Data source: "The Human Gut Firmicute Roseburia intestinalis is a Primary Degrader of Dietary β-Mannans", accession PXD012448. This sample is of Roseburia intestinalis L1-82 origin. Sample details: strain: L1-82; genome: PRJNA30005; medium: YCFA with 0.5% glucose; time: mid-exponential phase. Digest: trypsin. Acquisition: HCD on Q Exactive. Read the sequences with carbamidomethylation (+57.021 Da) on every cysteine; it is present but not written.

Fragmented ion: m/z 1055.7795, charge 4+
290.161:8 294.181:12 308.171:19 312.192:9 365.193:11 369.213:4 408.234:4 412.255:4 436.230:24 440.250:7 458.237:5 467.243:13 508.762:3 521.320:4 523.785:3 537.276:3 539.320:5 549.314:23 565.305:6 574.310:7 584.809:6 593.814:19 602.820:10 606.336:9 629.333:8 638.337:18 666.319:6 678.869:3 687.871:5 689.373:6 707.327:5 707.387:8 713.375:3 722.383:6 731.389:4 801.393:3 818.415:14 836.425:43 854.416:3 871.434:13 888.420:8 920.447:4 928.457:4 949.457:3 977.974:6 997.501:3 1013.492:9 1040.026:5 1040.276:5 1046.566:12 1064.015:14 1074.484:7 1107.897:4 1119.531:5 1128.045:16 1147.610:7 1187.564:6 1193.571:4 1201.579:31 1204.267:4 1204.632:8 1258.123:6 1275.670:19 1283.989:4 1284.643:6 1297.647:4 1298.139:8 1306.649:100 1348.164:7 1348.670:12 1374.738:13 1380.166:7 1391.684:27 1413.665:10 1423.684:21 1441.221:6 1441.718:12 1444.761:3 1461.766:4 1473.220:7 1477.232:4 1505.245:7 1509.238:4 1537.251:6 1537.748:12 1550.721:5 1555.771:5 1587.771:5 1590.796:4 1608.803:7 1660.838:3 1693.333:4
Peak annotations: y7 = 801.393; y8 = 888.420; y10 = 1074.484; y11 = 1187.564; y13 = 1413.665; y14 = 1550.721; y17^2+ = 977.974; y18^2+ = 1013.492; y19^2+ = 1064.015; y20^2+ = 1128.045; y21^2+ = 1201.579; y22^2+ = 1258.123; y23^2+ = 1306.649; y23^3+ = 871.434; y24^2+ = 1380.166; y24^3+ = 920.447; y25^2+ = 1423.684; y25^3+ = 949.457; y26^2+ = 1473.220; y28^2+ = 1537.251; y29^2+ = 1587.771; b3 = 308.171; b4 = 365.193; b5 = 436.230; b6 = 549.314; b7 = 606.336; b8 = 707.387; b9 = 836.425; b10^2+ = 467.243; b11 = 1046.566; b11^2+ = 523.785; b12 = 1147.610; b12^2+ = 574.310; b13 = 1204.632; b13^2+ = 602.820; b14 = 1275.670; b14^2+ = 638.337; b15 = 1374.738; b15^2+ = 687.871; b16 = 1461.766; b16^2+ = 731.389; b17 = 1608.803; y20-NH3^2+ = 1119.531; y23-H2O^2+ = 1297.647; y23-NH3^2+ = 1298.139; y24-CH4SO^2+ = 1348.164; y25-CH4SO^2+ = 1391.684; y26-CH4SO^2+ = 1441.221; y28-CH4SO^2+ = 1505.245; y29-CH4SO^2+ = 1555.771; b3-H2O = 290.161; b8-H2O = 689.373; b9-H2O = 818.415; b10-H2O^2+ = 458.237; b12-H2O^2+ = 565.305; b13-H2O^2+ = 593.814; b14-H2O^2+ = 629.333; b15-H2O^2+ = 678.869; b16-H2O^2+ = 722.383; b17-H2O = 1590.796; a5 = 408.234; a6 = 521.320; int(PLT-H2O) = 294.181; int(PLT) = 312.192; int(PLTG) = 369.213; int(PLTGA) = 440.250; int(PLTGAV) = 539.320; y24-CH4SO^2+ 13C = 1348.670; y26-CH4SO^2+ 13C = 1441.718; y28^2+ 13C = 1537.748
First choice: AVHGALGTEPLTGAVSM[+15.9949]PIFQTATFRHPELGESTGFAYSR [0.99]
PTMs: oxidation on M17; Precursor error: +2.2 ppm; Share of listed intensity explained: 90%; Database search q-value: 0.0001; Order not fixed by the main ion series: A1-H3, T24-R26, P28-E29, G31-E32, T34-R40